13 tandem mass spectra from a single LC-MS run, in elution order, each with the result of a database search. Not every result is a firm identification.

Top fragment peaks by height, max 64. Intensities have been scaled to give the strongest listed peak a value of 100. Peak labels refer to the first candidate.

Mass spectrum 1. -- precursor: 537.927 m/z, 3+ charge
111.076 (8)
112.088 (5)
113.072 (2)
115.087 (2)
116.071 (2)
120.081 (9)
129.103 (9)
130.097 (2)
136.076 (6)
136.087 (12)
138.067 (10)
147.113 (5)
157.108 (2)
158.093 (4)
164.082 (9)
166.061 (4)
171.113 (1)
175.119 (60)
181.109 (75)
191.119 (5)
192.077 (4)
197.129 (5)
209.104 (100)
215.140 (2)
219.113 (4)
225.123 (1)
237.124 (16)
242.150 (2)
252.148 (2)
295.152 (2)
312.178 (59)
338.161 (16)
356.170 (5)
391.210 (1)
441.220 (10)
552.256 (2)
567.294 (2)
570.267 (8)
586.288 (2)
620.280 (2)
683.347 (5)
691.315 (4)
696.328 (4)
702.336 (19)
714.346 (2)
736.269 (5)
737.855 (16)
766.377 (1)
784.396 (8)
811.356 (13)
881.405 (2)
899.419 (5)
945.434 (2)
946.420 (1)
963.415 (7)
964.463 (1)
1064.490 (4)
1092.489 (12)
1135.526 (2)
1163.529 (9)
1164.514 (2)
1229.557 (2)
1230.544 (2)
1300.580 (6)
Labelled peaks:
175.12 → y1
312.18 → y2
441.22 → y3
570.27 → y4
683.35 → y5
784.40 → y6
899.42 → y7
702.34 → y12++
737.86 → y13++
209.10 → b2
356.17 → b3
1300.58 → b12
157.11 → y1-H2O
158.09 → y1-NH3
295.15 → y2-NH3
552.26 → y4-H2O
766.38 → y6-H2O
881.41 → y7-H2O
338.16 → b3-H2O
811.36 → b8-NH3
181.11 → a2
191.12 → internal AF-CO
197.13 → internal TI-H2O
215.14 → internal TI
219.11 → internal AF
112.09 → Imm-R-NH3
120.08 → Imm-F
Ranking:
- HAFSGGRDTIEEHR (99%)
Modified residues: none
Order not shown by the fragments: S4-R7

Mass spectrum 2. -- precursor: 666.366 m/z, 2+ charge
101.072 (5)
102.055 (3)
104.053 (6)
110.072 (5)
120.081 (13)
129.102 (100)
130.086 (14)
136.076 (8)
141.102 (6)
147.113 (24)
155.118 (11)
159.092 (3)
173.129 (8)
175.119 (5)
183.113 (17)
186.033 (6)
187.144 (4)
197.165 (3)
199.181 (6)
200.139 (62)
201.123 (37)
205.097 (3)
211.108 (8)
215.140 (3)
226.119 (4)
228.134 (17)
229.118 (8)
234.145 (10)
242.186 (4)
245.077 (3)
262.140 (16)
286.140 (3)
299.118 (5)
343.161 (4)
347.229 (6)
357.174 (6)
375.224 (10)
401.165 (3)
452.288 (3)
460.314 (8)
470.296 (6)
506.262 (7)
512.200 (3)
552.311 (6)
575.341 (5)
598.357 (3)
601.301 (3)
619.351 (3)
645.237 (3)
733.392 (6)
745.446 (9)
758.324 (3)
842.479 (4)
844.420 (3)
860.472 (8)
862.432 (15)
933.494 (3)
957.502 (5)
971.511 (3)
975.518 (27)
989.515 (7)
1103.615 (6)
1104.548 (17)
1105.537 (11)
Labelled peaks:
147.11 → y1
262.14 → y2
375.22 → y3
506.26 → y4
619.35 → y5
733.39 → y6
862.43 → y7
975.52 → y8
1103.62 → y9
552.31 → y9++
229.12 → b2
470.30 → b4
957.50 → b8
129.10 → y1-H2O
130.09 → y1-NH3
844.42 → y7-H2O
211.11 → b2-H2O
452.29 → b4-H2O
201.12 → a2
357.17 → internal LEN
102.06 → Imm-E
104.05 → Imm-M
Ranking:
- DLKLENLMLDK (50%)
- DIKLENLMLDK (50%)

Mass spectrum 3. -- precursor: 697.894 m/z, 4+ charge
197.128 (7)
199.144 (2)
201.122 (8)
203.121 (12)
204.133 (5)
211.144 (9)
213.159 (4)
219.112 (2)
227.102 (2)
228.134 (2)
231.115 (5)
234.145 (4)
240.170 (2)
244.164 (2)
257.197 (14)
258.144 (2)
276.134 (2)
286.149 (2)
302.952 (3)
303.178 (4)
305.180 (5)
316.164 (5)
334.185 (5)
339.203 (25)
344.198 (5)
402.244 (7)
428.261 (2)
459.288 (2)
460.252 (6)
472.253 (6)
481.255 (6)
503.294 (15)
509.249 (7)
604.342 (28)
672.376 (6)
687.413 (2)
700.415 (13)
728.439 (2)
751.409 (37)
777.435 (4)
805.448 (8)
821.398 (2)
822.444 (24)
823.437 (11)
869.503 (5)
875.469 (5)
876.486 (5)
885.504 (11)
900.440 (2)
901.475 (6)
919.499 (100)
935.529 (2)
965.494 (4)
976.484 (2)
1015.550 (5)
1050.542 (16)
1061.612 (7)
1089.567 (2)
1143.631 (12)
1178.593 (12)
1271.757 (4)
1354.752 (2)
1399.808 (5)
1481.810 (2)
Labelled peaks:
303.18 → y2
402.24 → y3
503.29 → y4
604.34 → y5
751.41 → y6
822.44 → y7
919.50 → y8
460.25 → y8++
1050.54 → y9
1178.59 → y10
257.20 → b2
728.44 → b6
1061.61 → b9
1271.76 → b11
1399.81 → b12
700.42 → b12++
869.50 → b15++
286.15 → y2-NH3
901.48 → y8-H2O
240.17 → b2-NH3
197.13 → internal PV
201.12 → internal TV
211.14 → internal PI
219.11 → internal AF
228.13 → internal VQ
276.13 → internal FQ
316.16 → internal PAF
334.19 → internal PVH
339.20 → internal PIQ
344.20 → internal PVF
472.25 → internal PVFQ
672.38 → internal PVHPIQ
Ranking:
- KKPVFQPVHPIQPIQMPAFTTVQR via the M+1 peak (90%)
Modified residues: none
Order not shown by the fragments: P3-Q6, P7-H9, P10-I11, P13-I14, Q23-R24

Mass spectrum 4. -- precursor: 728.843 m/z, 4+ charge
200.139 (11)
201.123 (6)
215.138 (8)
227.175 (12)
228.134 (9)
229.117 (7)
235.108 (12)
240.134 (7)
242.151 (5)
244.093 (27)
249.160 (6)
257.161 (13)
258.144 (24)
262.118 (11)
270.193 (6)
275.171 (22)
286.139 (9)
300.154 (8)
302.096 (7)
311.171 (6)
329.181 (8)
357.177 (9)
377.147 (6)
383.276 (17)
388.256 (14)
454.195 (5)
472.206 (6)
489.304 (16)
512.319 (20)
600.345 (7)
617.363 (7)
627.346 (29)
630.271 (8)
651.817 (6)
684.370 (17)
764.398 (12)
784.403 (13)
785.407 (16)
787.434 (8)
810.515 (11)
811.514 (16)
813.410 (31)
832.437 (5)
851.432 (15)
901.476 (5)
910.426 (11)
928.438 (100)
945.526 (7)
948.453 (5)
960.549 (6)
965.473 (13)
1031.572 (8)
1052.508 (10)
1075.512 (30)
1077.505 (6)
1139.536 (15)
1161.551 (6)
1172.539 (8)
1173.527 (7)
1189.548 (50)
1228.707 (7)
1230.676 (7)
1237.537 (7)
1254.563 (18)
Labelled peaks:
275.17 → y2
388.26 → y3
489.30 → y4
617.36 → y5
764.40 → y6
851.43 → y7
965.47 → y8
1052.51 → y9
1139.54 → y10
1254.56 → y11
270.19 → b2
383.28 → b3
512.32 → b4
627.35 → b5
684.37 → b6
813.41 → b7
928.44 → b8
1075.51 → b9
1189.55 → b10
651.82 → b11++
257.16 → y2-H2O
258.14 → y2-NH3
787.43 → y7-CH4SO
901.48 → y8-CH4SO
948.45 → y8-NH3
1237.54 → y11-NH3
910.43 → b8-H2O
1161.55 → a10
200.14 → internal NL-CO
201.12 → internal LD-CO
215.14 → internal TI
227.18 → internal LL
228.13 → internal NL
229.12 → internal LD
242.15 → internal IQ
244.09 → internal GDA
262.12 → internal FN
286.14 → internal LGD
300.15 → internal DAL
302.10 → internal EDG
357.18 → internal LGDA
377.15 → internal DFN
Ranking:
- RLLEDGEDFNLGDALDSSNSM[Oxidation]QTIQK (99%)
Modified residues: oxidation on M21
Order not shown by the fragments: R1-L2, G12-L15, Q25-K26

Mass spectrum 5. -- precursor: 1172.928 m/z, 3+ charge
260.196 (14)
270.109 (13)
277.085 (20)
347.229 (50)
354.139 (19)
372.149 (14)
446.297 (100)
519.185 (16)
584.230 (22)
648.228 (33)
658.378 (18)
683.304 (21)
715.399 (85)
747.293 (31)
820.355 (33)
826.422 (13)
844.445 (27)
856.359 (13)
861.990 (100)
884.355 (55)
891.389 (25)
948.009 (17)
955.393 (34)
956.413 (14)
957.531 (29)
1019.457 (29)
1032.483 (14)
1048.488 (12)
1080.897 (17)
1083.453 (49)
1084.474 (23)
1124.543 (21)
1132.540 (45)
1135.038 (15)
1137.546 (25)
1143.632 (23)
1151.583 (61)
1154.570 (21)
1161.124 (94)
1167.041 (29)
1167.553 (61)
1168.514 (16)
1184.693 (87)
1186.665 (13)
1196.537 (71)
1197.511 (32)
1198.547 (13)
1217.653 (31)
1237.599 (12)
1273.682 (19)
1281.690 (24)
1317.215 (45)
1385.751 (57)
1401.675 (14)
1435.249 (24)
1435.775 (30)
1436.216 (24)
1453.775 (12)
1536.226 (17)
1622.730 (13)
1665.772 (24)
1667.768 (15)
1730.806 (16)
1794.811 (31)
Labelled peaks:
260.20 → y2
347.23 → y3
446.30 → y4
658.38 → y6
715.40 → y7
844.45 → y8
957.53 → y9
1184.69 → y11
1453.78 → y14
861.99 → y16++
948.01 → y18++
1161.12 → y22++
1217.65 → y23++
1281.69 → y24++
1317.22 → y25++
1385.75 → y26++
1435.25 → y27++
1080.90 → y32+++
277.09 → b2
519.19 → b6
648.23 → b7
747.29 → b8
884.36 → b9
955.39 → b10
1083.45 → b11
1196.54 → b12
1622.73 → b16
1794.81 → b18
1032.48 → b20++
1167.04 → b23++
1401.68 → b27++
1536.23 → b30++
826.42 → y8-H2O
1435.78 → y14-H2O
270.11 → b3-CH4SO
584.23 → b7-CH4SO
683.30 → b8-CH4SO
820.36 → b9-CH4SO
891.39 → b10-CH4SO
1019.46 → b11-CH4SO
1132.54 → b12-CH4SO
1730.81 → b18-CH4SO
856.36 → a9
Ranking:
- M[Oxidation]EGGGAEVHAQLPSLEGDLRGPDVKLEGPDVSLK (99%)
Modified residues: oxidation on M1
Order not shown by the fragments: M1-E2, G3-A6, P13-E16, G17-D18, L19-R20, G21-D23, V24-K25, P29-D30, L33-K34

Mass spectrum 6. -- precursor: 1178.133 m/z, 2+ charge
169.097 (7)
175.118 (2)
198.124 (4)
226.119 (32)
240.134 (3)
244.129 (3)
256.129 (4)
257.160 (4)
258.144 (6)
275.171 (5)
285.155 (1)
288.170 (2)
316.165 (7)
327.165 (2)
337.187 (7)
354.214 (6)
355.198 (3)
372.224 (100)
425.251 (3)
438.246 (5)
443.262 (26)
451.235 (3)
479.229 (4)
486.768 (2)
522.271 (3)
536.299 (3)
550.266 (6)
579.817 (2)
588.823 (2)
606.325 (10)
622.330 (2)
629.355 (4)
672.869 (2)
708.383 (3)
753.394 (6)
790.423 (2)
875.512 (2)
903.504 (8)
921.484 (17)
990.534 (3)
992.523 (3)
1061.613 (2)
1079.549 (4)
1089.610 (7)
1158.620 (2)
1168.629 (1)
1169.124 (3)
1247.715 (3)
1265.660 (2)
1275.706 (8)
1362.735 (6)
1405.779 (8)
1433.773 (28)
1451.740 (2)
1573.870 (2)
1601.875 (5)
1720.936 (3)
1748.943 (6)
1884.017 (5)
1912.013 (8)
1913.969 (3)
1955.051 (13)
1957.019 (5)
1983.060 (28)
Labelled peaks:
275.17 → y2
372.22 → y3
443.26 → y4
606.33 → y5
753.39 → y6
921.48 → y8
992.52 → y9
1079.55 → y10
1265.66 → y12
1451.74 → y14
536.30 → b5
257.16 → y2-H2O
258.14 → y2-NH3
354.21 → y3-H2O
355.20 → y3-NH3
425.25 → y4-H2O
1169.12 → p-H2O++
169.10 → internal AP
198.12 → internal PQ-CO
226.12 → internal PQ
240.13 → internal APA
256.13 → internal SPA
316.17 → internal PAF
327.17 → internal SAPA
438.25 → internal PRPS
479.23 → internal PAFY
550.27 → internal PAFYA
Ranking:
- [Carbamyl]-AAPRPSPAISVSVSAPAFYAPQK (99%)
Modified residues: carbamylation on the N-terminus
Order not shown by the fragments: A1-P5, S6-I9, S10-V11, S12-V13, P16-A17, Q22-K23

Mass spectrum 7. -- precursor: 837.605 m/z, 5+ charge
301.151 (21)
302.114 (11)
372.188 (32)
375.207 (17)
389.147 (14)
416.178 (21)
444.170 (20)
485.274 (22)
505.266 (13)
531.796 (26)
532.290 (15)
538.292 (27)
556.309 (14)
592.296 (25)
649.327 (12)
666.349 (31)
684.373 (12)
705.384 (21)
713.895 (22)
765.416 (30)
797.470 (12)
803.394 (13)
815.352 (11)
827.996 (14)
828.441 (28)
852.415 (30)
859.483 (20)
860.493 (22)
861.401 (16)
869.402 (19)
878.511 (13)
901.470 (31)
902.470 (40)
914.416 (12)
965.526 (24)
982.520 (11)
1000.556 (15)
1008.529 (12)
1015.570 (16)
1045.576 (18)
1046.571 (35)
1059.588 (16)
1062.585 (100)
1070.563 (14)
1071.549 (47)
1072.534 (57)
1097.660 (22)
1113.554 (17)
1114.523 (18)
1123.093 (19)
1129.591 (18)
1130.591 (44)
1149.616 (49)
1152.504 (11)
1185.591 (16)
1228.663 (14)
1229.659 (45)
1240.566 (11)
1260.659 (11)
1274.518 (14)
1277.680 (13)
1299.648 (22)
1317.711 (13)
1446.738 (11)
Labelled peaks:
538.29 → y4
666.35 → y5
765.42 → y6
878.51 → y7
965.53 → y8
1062.59 → y9
531.80 → y9++
1149.62 → y10
1277.68 → y11
301.15 → b3
372.19 → b4
485.27 → b5
556.31 → b6
684.37 → b7
649.33 → y5-NH3
860.49 → y7-H2O
1260.66 → y11-NH3
389.15 → internal SWD
Ranking:
- TAQALAQLAAQHSQSGSTTTSSWDMGSTTQSPSLVQYDLK via the M+1 peak (85%)
Modified residues: none
Order not shown by the fragments: T1-Q3, L8-T29, Y37-K40

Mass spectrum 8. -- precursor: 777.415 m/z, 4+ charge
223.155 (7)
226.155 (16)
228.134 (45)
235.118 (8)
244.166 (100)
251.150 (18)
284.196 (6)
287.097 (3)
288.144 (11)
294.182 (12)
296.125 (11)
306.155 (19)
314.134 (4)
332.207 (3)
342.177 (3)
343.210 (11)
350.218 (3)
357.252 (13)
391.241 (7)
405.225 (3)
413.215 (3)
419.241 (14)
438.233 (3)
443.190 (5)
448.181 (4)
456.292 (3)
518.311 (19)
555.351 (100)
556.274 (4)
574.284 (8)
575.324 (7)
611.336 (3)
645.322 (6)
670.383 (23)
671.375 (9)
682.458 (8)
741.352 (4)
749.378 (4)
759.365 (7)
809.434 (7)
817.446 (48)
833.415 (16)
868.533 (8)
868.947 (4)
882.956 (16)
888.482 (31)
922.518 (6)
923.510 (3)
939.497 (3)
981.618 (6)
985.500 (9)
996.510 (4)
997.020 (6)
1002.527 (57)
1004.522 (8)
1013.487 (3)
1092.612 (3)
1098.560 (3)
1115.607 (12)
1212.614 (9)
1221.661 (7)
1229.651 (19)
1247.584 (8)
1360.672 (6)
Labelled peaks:
244.17 → y2
357.25 → y3
555.35 → y5
670.38 → y6
817.45 → y7
888.48 → y8
1002.53 → y9
1115.61 → y10
1229.65 → y11
306.16 → b3
419.24 → b4
518.31 → b5
575.32 → b6
809.43 → b8
405.23 → b8++
922.52 → b9
1092.61 → b11
1221.66 → b12
611.34 → b12++
833.42 → b18++
882.96 → b19++
939.50 → b20++
996.51 → b21++
226.16 → y2-H2O
985.50 → y9-NH3
1212.61 → y11-NH3
288.14 → b3-H2O
223.16 → internal HL-CO
228.13 → internal IN
235.12 → internal PH
251.15 → internal HL
284.20 → internal LGL
287.10 → internal GN[Deamidated]GG
296.13 → internal DPT-H2O
314.13 → internal DPT
342.18 → internal NLN
350.22 → internal HLV
413.22 → internal NLNA
448.18 → internal NAFD
997.02 → b21++ M+1
Ranking:
- APHLVGPHLGLETGN[Deamidated]GGGVINLNAFDPTLPK (99%)
Modified residues: deamidation on N15
Order not shown by the fragments: A1-H3, P7-H8, G10-L11, T13-G18, P27-T28, P30-K31

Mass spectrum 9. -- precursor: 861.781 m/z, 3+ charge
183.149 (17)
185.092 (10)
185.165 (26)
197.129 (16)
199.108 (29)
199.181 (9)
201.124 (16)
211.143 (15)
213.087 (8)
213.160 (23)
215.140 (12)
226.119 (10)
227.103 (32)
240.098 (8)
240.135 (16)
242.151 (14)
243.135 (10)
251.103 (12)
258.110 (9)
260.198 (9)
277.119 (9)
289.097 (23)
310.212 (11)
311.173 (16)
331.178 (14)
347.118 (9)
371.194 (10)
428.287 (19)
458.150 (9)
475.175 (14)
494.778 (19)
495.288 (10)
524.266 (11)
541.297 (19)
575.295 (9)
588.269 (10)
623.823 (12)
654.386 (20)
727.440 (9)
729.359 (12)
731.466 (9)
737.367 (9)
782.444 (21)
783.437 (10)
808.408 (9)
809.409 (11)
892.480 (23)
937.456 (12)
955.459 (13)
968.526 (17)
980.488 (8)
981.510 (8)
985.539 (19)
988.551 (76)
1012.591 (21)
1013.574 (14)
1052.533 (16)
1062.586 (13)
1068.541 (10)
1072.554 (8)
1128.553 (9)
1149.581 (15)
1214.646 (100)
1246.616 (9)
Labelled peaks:
260.20 → y2
731.47 → y7
988.55 → y9
494.78 → y9++
1214.65 → y11
808.41 → y14++
213.16 → b2
541.30 → b5
654.39 → b6
782.44 → b7
968.53 → b8
1128.55 → b9
524.27 → b5-NH3
185.17 → a2
371.19 → internal LEQ
475.18 → internal QWC[Carbamidomethyl]
Ranking:
- VLEQALQWC[Carbamidomethyl]QLPEPC[Carbamidomethyl]SASLLLK (90%)
Modified residues: carbamidomethylation on C9 and carbamidomethylation on C15
Order not shown by the fragments: V1-L2, E3-A5, Q10-L11, P12-E13, P14-C15, S16-L20, L21-K22

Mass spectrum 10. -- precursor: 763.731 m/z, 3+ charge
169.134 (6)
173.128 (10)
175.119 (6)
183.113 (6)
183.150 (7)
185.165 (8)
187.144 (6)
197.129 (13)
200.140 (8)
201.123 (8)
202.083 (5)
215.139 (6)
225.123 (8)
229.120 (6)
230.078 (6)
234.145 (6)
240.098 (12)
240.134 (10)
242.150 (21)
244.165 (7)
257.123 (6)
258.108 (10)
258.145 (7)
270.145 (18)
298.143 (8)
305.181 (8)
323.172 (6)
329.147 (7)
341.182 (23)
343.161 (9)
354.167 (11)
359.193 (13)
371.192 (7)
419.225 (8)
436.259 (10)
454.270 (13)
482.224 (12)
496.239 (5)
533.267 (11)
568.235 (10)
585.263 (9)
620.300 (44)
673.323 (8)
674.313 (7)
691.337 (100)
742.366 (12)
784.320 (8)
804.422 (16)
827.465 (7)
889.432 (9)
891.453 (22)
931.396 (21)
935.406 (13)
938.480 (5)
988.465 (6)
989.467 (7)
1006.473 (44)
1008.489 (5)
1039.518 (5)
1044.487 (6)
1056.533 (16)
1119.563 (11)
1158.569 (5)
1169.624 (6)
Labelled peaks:
305.18 → y3
419.23 → y4
533.27 → y5
620.30 → y6
691.34 → y7
804.42 → y8
891.45 → y9
1006.47 → y10
1119.56 → y11
258.15 → b3
359.19 → b4
827.47 → b8
1056.53 → b10
1169.62 → b11
200.14 → y2-H2O
201.12 → y2-NH3
673.32 → y7-H2O
674.31 → y7-NH3
988.47 → y10-H2O
240.13 → b3-H2O
341.18 → b4-H2O
454.27 → b5-H2O
187.14 → internal LT-CO
197.13 → internal LT-H2O
202.08 → internal SN
215.14 → internal LT
229.12 → internal DL
230.08 → internal ND
242.15 → internal IQ
257.12 → internal QQ
329.15 → internal VND
343.16 → internal NDL
989.47 → y10-H2O M+1
Ranking:
- GSLTIQQVNDLLDSIASNNSAK via the M+1 peak (90%)
Modified residues: none
Order not shown by the fragments: G1-L3, I5-V8, N9-D10, S20-K22

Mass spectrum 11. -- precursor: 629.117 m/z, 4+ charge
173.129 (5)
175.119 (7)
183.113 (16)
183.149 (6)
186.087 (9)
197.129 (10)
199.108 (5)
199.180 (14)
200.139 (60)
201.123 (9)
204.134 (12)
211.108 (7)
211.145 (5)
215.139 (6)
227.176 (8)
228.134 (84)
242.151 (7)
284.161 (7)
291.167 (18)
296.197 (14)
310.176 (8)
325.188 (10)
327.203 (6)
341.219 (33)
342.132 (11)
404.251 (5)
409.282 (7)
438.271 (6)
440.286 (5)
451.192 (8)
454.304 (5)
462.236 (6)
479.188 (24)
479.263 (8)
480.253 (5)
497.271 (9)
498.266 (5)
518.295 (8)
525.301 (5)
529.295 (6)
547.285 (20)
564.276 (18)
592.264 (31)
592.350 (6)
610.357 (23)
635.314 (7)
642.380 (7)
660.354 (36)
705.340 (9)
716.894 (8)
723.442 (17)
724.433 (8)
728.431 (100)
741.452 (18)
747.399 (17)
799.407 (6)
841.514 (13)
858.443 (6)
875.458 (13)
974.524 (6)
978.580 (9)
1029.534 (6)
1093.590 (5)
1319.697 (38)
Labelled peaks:
204.13 → y2
291.17 → y3
404.25 → y4
518.30 → y5
728.43 → y7
841.51 → y8
978.58 → y9
1319.70 → y12
660.35 → y12++
716.89 → y13++
228.13 → b2
327.20 → b3
741.45 → b7
211.11 → b2-NH3
310.18 → b3-NH3
497.27 → b5-H2O
610.36 → b6-H2O
723.44 → b7-H2O
200.14 → a2
173.13 → internal LS-CO
183.11 → internal LS-H2O
183.15 → internal IP-CO
197.13 → internal TL-H2O
199.18 → internal LL-CO
201.12 → internal LS
211.15 → internal IP
215.14 → internal TL
227.18 → internal LL
325.19 → internal PLN
341.22 → internal LIN
342.13 → internal PED
438.27 → internal NIIP
454.30 → internal LLIN
479.19 → internal PEDH
525.30 → internal PLNLS
Ranking:
- QVVSTLLINIIPEDHIPLNLSGK (99%)
Modified residues: none
Order not shown by the fragments: Q1-V2, S4-L7, I8-I10, P12-D14, P17-L18, G22-K23
Further peaks fit a co-eluting peptide: NAGNPVVFIVQSLSSTPR [z=3] - y1 175.12, b2 186.09, y5 547.29, y7 747.40, b8 799.41, y8 875.46, y9 974.52

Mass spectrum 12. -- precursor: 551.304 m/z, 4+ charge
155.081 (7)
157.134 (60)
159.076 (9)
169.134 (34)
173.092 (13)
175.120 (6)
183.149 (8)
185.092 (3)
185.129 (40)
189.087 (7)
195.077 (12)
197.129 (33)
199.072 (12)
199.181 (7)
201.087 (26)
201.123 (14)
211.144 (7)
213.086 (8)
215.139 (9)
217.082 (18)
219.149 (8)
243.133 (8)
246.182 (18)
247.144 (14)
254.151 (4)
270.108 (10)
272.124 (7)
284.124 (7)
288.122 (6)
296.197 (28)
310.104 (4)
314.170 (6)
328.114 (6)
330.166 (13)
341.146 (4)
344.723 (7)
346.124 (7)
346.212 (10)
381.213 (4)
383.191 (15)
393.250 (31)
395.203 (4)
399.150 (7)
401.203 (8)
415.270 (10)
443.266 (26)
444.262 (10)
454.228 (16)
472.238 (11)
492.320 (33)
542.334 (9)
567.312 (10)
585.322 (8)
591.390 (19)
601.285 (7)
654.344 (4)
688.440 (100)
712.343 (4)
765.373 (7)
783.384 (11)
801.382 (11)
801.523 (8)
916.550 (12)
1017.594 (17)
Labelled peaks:
246.18 → y2
393.25 → y3
197.13 → y3++
492.32 → y4
591.39 → y5
296.20 → y5++
688.44 → y6
344.72 → y6++
801.52 → y7
916.55 → y8
1017.59 → y9
185.13 → b2
314.17 → b3
472.24 → b5
585.32 → b6
454.23 → b5-H2O
567.31 → b6-H2O
654.34 → b7-H2O
783.38 → b8-H2O
157.13 → a2
159.08 → internal GT
173.09 → internal AE-CO
183.15 → internal LP-CO
189.09 → internal SE-CO
199.07 → internal SE-H2O
201.09 → internal AE
201.12 → internal LS
211.14 → internal LP
215.14 → internal TL
217.08 → internal SE
219.15 → internal VF-CO
243.13 → internal LE
247.14 → internal VF
270.11 → internal EGT-H2O
272.12 → internal AAE
288.12 → internal EGT
328.11 → internal ETD-H2O
330.17 → internal LSE
346.12 → internal ETD
346.21 → internal VVF
401.20 → internal LEGT
443.27 → internal PVVF
542.33 → internal PVVFV
Ranking:
- ALEGTLSELAAETDLPVVFVK (99%)
Modified residues: none
Order not shown by the fragments: A1-L2, G4-T5, S7-E12, V20-K21

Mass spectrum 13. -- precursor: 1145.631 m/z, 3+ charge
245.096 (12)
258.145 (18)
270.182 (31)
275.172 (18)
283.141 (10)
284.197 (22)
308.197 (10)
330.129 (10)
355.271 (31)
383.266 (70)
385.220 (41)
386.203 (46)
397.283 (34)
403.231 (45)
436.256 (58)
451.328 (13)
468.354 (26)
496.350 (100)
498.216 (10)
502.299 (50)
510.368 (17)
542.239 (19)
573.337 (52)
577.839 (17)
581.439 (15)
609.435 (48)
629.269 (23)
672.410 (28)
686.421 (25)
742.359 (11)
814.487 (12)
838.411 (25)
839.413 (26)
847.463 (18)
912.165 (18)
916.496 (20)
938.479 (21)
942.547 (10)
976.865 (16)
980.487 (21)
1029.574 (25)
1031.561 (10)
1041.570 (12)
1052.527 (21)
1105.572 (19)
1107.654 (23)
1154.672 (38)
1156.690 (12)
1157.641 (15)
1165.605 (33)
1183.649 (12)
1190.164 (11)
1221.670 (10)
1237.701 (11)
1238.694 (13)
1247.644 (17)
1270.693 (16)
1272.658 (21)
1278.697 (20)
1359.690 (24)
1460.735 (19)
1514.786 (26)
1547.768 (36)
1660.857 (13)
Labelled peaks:
275.17 → y2
403.23 → y3
502.30 → y4
573.34 → y5
686.42 → y6
814.49 → y7
942.55 → y8
1029.57 → y9
1157.64 → y10
1272.66 → y11
1359.69 → y12
1460.74 → y13
1547.77 → y14
1660.86 → y15
270.18 → b3
383.27 → b4
496.35 → b5
609.44 → b6
1237.70 → b12
258.15 → y2-NH3
385.22 → y3-H2O
386.20 → y3-NH3
1041.57 → y19-H2O++
355.27 → a4
468.35 → a5
581.44 → a6
283.14 → internal PAN
284.20 → internal GLI
397.28 → internal GLII
542.24 → internal PANC[Carbamidomethyl]V
629.27 → internal PANC[Carbamidomethyl]VS
Ranking:
- IVGLIIPANC[Carbamidomethyl]VSPLVNLLSTSDQSQQLAVQQK via the M+1 peak (85%)
Modified residues: carbamidomethylation on C10
Order not shown by the fragments: I1-G3, P7-S12, P13-L17, Q31-K32

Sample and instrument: Organism(s): Homo sapiens. Digestion: trypsin. Ion dissociation was performed by HCD.